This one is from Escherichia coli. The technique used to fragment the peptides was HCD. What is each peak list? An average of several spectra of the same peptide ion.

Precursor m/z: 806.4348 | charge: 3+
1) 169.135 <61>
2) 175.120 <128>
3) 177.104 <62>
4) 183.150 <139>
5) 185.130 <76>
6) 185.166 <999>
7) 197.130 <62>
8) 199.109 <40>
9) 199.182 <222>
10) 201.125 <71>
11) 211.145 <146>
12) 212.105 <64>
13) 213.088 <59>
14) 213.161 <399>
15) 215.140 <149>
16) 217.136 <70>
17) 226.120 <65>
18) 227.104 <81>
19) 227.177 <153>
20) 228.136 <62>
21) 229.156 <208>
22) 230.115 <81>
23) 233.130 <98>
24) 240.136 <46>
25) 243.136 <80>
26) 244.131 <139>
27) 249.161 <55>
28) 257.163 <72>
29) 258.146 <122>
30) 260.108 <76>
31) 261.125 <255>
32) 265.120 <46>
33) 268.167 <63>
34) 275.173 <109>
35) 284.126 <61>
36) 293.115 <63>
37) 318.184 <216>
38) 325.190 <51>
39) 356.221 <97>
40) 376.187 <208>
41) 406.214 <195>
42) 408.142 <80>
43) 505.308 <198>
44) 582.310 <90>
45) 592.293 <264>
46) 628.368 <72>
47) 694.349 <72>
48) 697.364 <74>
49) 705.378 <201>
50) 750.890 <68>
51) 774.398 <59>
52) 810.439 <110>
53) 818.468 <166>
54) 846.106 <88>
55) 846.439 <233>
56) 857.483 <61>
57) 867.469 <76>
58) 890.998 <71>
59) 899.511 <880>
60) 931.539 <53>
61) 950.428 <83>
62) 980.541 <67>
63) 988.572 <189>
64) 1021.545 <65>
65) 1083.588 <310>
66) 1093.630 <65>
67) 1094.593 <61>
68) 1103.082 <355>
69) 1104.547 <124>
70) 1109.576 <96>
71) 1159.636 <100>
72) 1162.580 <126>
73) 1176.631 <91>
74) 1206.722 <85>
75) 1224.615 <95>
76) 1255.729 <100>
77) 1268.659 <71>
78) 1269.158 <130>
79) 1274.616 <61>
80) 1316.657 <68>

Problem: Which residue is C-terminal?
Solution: The residue is lysine (K).

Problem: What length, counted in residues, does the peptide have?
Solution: 21 residues in total.

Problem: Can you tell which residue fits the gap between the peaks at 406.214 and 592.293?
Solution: The spacing comes out at 186.079. That corresponds to tryptophan (W), residue mass 186.079.

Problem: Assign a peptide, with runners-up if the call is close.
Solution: VIYEDPRTSTPGLGLLLWMQK
P(correct): 0.99

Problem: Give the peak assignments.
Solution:
185.166	a2+
899.511	y16++
213.161	b2+
1103.082	y19++
592.293	y4+
199.182	internal-LL-CO
705.378	y5+
406.214	y3+
988.572	y8+
818.468	y6+
227.177	internal-LL
1162.580	b10+
258.146	y2-NH3+
275.173	y2+
1255.729	y11+
408.142	internal-YED
260.108	internal-MQ
257.163	y2-H2O+
628.368	y11++
890.998	y16-NH3++
1316.657	b12+
1021.545	y18++
268.167	internal-PGL
293.115	internal-YE
228.136	internal-GLG
213.088	internal-DP
325.190	internal-PGLG
265.120	internal-YE-CO
199.109	internal-TP

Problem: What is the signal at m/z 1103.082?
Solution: Peak m/z 1103.082 -> y19++: the last 19 residues (YEDPRTSTPGLGLLLWMQK), charge 2+.

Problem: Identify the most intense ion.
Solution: The m/z 185.166 peak is a2+, meaning the first 2 residues (VI), charge 1+, minus CO.